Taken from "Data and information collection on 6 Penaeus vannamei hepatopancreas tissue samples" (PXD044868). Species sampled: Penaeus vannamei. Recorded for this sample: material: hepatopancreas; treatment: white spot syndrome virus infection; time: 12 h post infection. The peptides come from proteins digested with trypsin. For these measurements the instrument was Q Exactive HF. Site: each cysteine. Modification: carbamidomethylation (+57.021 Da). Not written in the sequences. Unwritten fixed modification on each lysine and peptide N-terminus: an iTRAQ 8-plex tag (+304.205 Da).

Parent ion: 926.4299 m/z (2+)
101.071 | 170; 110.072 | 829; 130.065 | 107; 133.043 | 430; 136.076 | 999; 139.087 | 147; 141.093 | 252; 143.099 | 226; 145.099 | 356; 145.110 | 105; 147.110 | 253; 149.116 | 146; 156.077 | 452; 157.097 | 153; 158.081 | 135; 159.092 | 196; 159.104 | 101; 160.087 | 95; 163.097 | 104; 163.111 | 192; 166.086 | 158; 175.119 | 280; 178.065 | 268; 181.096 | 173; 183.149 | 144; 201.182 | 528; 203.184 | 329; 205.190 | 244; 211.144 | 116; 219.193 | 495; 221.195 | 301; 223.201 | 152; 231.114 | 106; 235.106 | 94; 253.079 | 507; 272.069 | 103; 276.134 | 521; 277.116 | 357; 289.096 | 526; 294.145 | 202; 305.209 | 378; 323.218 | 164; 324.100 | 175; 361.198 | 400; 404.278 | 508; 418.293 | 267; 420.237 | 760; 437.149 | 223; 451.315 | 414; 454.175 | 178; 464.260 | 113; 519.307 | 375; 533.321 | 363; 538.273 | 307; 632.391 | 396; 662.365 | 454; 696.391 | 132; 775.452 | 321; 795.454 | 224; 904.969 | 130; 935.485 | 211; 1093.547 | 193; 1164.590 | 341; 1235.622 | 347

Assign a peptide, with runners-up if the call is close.
VEELCTGAAYCQF, probability 0.99

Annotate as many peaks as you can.
immonium Y 136.076, y2-H2O 276.134, b1 404.278, b3 662.365, immonium C(cam) 133.043, b2 533.321, y2-NH3 277.116, b9 1235.622, b8 1164.590, b4 775.452, y3-NH3 437.149, b5 935.485, y2 294.145, b7 1093.547, y3 454.175, immonium Q 101.071, y1 166.086

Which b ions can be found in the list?
b1, b2, b3, b4, b5, b7, b8 and b9.

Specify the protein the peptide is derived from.
Microtubule-associated protein RP/EB family member 3 (C7M84_009833, A0A3R7QM52), residues 35 to 47.

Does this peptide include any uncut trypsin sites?
No site was missed.

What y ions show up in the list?
y1, y2 and y3.